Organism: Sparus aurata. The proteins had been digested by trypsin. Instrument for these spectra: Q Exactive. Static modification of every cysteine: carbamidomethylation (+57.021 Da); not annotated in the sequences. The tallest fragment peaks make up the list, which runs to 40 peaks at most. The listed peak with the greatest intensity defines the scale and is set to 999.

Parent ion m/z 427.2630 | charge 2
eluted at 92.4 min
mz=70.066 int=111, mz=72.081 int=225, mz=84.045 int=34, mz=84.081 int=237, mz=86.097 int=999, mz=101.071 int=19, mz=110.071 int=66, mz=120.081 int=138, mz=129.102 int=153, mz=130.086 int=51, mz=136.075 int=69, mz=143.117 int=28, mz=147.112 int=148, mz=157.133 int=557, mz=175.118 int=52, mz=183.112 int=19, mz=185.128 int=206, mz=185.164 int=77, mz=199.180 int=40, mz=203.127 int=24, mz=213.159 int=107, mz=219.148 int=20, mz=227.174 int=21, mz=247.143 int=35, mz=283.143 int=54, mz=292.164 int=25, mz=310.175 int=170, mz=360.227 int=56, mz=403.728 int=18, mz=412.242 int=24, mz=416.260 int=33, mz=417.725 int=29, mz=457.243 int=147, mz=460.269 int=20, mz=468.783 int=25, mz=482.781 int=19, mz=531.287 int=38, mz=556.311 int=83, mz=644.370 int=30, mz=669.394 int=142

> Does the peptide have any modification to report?
Modifications to report: none.

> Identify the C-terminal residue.
K = lysine.

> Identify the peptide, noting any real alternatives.
ALLVFYK (99%)

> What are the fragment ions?
- imm V, 72.081
- imm K-17, 84.081
- imm L/I, 86.097
- imm F, 120.081
- y1-18, 129.102
- y1-17, 130.086
- imm Y, 136.075
- y1, 147.112
- a2, 157.133
- b2, 185.128
- int LV-28, 185.164
- int LL-28, 199.180
- int LV, 213.159
- int VF-28, 219.148
- int LL, 227.174
- int VF, 247.143
- y2-18, 292.164
- y2, 310.175
- int LVF, 360.227
- y3, 457.243
- y4, 556.311
- y5, 669.394

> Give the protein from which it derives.
Mucin-2-like (A0A671WQB2), residues 2277 to 2283 (other genes whose proteins hold it: 1).

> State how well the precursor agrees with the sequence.
+0.6 ppm, based on a calculated m/z of 427.2627.

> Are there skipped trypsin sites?
Missed cleavages: none.